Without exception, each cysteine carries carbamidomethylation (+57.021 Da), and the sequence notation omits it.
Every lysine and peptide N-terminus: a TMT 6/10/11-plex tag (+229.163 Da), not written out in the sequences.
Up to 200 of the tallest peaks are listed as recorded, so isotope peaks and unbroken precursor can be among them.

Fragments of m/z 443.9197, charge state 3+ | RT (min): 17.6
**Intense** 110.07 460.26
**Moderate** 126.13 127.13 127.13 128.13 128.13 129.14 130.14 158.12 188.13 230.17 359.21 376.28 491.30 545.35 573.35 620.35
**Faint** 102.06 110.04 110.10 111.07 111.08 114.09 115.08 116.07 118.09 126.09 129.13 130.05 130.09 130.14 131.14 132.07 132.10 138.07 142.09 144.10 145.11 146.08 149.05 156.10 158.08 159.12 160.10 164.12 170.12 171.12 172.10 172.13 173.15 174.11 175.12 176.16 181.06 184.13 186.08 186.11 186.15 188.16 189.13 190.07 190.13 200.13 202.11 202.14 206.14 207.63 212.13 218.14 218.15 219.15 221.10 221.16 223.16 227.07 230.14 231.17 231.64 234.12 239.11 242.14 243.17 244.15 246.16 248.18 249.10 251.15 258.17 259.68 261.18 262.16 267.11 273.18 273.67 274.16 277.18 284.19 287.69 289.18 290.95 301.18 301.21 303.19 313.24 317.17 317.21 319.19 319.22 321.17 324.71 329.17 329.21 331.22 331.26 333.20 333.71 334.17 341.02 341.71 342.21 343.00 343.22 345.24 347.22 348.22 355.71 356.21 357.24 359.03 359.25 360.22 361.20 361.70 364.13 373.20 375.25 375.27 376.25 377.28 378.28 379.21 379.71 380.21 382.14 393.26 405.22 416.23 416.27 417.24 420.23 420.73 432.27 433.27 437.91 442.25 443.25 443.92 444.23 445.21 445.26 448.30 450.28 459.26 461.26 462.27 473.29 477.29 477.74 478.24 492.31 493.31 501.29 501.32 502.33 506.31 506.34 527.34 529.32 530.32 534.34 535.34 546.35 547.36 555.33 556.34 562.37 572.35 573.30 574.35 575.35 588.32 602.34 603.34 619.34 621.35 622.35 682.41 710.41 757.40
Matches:
1. ETLHEDK: very high, 99%
Molecular formula: C52[13C]8H98N12[15N]2O19
Mass error: +2.3 ppm
Share of listed intensity explained: 68%
Bond coverage: 6 of 6
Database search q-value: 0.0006
Protein match: Transport and Golgi organization protein 1 homolog (Mia3, Q8BI84)
Position in protein: 523-529
Stretches of unproven order: none
Peak assignments:
m/z 102.06: imm E
m/z 110.07: imm H
m/z 111.08: imm H isotope
m/z 126.13: reporter
m/z 127.13: reporter
m/z 127.13: reporter
m/z 128.13: reporter
m/z 128.13: reporter
m/z 129.13: reporter
m/z 129.14: reporter
m/z 130.14: reporter
m/z 130.14: reporter
m/z 131.14: reporter
m/z 223.16: int(LH-CO)
m/z 230.17: cleaved tag
m/z 231.17: cleaved tag isotope
m/z 239.11: int(HE-CO)
m/z 246.16: y2²⁺
m/z 249.10: int(HE-H2O)
m/z 251.15: int(LH)
m/z 267.11: int(HE)
m/z 331.22: a1
m/z 355.71: b4²⁺
m/z 356.21: b4²⁺ isotope
m/z 359.21: b1
m/z 359.25: y1-NH3
m/z 360.22: b1 isotope
m/z 364.13: int(HED-H2O)
m/z 376.28: y1
m/z 377.28: y1 isotope
m/z 378.28: y1 2nd isotope
m/z 379.21: y4²⁺
m/z 379.71: y4²⁺ isotope
m/z 380.21: y4²⁺ 2nd isotope
m/z 382.14: int(HED)
m/z 420.23: b5²⁺
m/z 420.73: b5²⁺ isotope
m/z 432.27: a2
m/z 433.27: a2 isotope
m/z 437.91: precursor-H2O³⁺
m/z 442.25: b2-H2O
m/z 443.25: b2-H2O isotope
m/z 443.92: precursor³⁺
m/z 460.26: b2
m/z 461.26: b2 isotope
m/z 462.27: b2 2nd isotope
m/z 473.29: y2-H2O
m/z 477.74: b6²⁺
m/z 478.24: b6²⁺ isotope
m/z 491.30: y2
m/z 492.31: y2 isotope
m/z 493.31: y2 2nd isotope
m/z 545.35: a3
m/z 546.35: a3 isotope
m/z 547.36: a3 2nd isotope
m/z 555.33: b3-H2O
m/z 556.34: b3-H2O isotope
m/z 573.35: b3
m/z 574.35: b3 isotope
m/z 575.35: b3 2nd isotope
m/z 602.34: y3-H2O
m/z 603.34: y3-H2O isotope
m/z 620.35: y3
m/z 621.35: y3 isotope
m/z 622.35: y3 2nd isotope
m/z 682.41: a4
m/z 710.41: b4
m/z 757.40: y4

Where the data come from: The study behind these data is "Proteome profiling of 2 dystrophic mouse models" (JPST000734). The material is from Mus musculus. Experimental condition: strain: C57BL/6 background; material: tibialis anterior muscle; health: mixed: healthy and Duchenne muscular dystrophy models; time: 80 weeks of age; multiplexed genotypes: wild type, mdx, mdx52 (3 mice each); fraction: IEF fraction 57. The digest was prepared with trypsin. These are HCD spectra acquired on Q Exactive.